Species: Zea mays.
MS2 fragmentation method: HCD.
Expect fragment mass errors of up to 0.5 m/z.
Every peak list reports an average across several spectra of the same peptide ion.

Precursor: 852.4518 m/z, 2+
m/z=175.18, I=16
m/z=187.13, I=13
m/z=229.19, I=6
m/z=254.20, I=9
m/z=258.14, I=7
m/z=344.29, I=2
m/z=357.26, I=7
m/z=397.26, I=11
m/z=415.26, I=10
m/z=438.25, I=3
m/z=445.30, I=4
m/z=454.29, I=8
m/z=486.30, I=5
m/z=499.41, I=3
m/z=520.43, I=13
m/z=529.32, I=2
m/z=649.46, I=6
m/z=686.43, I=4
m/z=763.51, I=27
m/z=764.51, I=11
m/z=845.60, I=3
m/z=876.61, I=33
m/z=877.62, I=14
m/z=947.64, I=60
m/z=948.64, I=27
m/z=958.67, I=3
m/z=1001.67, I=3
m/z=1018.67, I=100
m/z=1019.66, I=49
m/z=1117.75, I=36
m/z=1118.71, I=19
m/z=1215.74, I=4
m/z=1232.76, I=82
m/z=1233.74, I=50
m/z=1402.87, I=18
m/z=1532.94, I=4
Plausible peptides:
1. TAEGIDVAALNEVFVR (99%)
Calculated monoisotopic mass: 1702.8890 Da
Intensity explained: 86%
Residues whose order the peaks leave open: T1-E3, G4-I5, V13-V15
Identified fragments: 175.18 = y1; 454.29 = b5-H2O; 520.43 = y4; 649.46 = y5; 686.43 = b7; 763.51 = y6; 764.51 = y6 M+1; 876.61 = y7; 877.62 = y7 M+1; 947.64 = y8; 948.64 = y8 M+1; 1001.67 = y9-NH3; 1018.67 = y9; 1019.66 = y9 M+1; 1117.75 = y10; 1118.71 = y10 M+1; 1215.74 = y11-NH3; 1232.76 = y11; 1233.74 = y11 M+1; 1402.87 = y13